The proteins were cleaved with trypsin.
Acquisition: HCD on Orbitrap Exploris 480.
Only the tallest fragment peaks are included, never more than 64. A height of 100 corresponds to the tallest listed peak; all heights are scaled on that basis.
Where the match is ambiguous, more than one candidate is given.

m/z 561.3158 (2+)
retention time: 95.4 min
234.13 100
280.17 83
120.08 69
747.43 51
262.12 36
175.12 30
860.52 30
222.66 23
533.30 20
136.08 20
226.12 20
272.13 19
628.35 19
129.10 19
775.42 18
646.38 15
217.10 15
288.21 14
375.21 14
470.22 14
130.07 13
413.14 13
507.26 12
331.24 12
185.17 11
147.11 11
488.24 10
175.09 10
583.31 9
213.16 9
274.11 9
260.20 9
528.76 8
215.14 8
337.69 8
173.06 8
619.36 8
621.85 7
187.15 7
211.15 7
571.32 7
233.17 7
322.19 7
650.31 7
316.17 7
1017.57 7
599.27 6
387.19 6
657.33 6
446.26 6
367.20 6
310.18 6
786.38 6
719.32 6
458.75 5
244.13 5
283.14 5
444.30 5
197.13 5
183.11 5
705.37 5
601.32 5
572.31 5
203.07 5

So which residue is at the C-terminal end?
It is lysine (K).

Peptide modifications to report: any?
No, none.

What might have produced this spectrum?
NFITISDALK [high]

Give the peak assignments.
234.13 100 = a2
280.17 83 = unassigned
120.08 69 = imm F
747.43 51 = y7
262.12 36 = b2
175.12 30 = unassigned
860.52 30 = y8
222.66 23 = unassigned
533.30 20 = y5
136.08 20 = unassigned
226.12 20 = unassigned
272.13 19 = unassigned
628.35 19 = unassigned
129.10 19 = y1-H2O
775.42 18 = unassigned
646.38 15 = y6
217.10 15 = unassigned
288.21 14 = unassigned
375.21 14 = b3
470.22 14 = unassigned
130.07 13 = unassigned
413.14 13 = unassigned
507.26 12 = unassigned
331.24 12 = y3
185.17 11 = unassigned
147.11 11 = y1
488.24 10 = unassigned
175.09 10 = unassigned
583.31 9 = unassigned
213.16 9 = unassigned
274.11 9 = int(SDA)
260.20 9 = y2
528.76 8 = unassigned
215.14 8 = int(IT)
337.69 8 = unassigned
173.06 8 = unassigned
619.36 8 = unassigned
621.85 7 = unassigned
187.15 7 = int(IT-CO)
211.15 7 = unassigned
571.32 7 = b5-H2O
233.17 7 = unassigned
322.19 7 = unassigned
650.31 7 = unassigned
316.17 7 = unassigned
1017.57 7 = unassigned
599.27 6 = unassigned
387.19 6 = int(ISDA)
657.33 6 = unassigned
446.26 6 = y4
367.20 6 = unassigned
310.18 6 = unassigned
786.38 6 = unassigned
719.32 6 = unassigned
458.75 5 = unassigned
244.13 5 = unassigned
283.14 5 = unassigned
444.30 5 = unassigned
197.13 5 = int(IT-H2O)
183.11 5 = unassigned
705.37 5 = unassigned
601.32 5 = unassigned
572.31 5 = b5-NH3
203.07 5 = int(SD)

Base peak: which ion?
At m/z 234.13 the ion is a2, which denotes the first 2 residues (NF), charge 1+, minus CO.

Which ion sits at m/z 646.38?
It is y6 at m/z 646.38: the last 6 residues (ISDALK), charge 1+.

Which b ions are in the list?
b2 and b3.

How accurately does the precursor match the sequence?
The calculated m/z is 561.3137, so the error is +3.8 ppm.